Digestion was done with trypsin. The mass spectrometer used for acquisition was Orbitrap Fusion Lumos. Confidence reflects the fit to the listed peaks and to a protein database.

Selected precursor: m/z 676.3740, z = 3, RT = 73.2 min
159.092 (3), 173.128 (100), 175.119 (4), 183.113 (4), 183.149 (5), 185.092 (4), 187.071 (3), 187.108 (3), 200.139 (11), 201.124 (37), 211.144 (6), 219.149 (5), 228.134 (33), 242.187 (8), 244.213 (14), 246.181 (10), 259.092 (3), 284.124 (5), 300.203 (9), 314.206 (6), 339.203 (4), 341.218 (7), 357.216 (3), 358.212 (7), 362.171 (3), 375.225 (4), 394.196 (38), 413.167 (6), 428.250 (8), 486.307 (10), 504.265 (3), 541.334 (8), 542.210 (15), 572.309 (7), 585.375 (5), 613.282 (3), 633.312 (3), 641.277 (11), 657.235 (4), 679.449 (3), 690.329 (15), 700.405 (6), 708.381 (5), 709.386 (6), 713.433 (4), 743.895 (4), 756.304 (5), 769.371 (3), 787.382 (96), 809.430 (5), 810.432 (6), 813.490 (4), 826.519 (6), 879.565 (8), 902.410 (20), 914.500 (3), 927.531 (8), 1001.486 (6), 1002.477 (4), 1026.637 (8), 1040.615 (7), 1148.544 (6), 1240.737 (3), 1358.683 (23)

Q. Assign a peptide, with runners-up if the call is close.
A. SIINLKPIFVDPGEEEVK
Confidence: 0.99

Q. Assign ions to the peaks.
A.
  173.128 a2
  183.113 b2-H2O
  183.149 int PI-CO
  187.071 int GE
  200.139 int IN-CO
  201.124 b2
  211.144 int PI
  228.134 int IN
  242.187 int LK
  246.181 y2
  259.092 int EE
  284.124 int PGE
  314.206 b3
  341.218 int IIN
  357.216 y3-H2O
  358.212 int PIF
  362.171 int FVD
  375.225 y3
  394.196 y7^2
  413.167 int PGEE
  428.250 b4
  486.307 int KPIF
  504.265 y4
  541.334 b5
  542.210 int PGEEE
  572.309 int PIFVD
  633.312 y5
  641.277 int PGEEEV
  690.329 y6
  743.895 y13^2
  769.371 y7-H2O
  787.382 y7
  879.565 b8
  902.410 y8
  1001.486 y9
  1026.637 b9
  1148.544 y10
  1240.737 b11
  1358.683 y12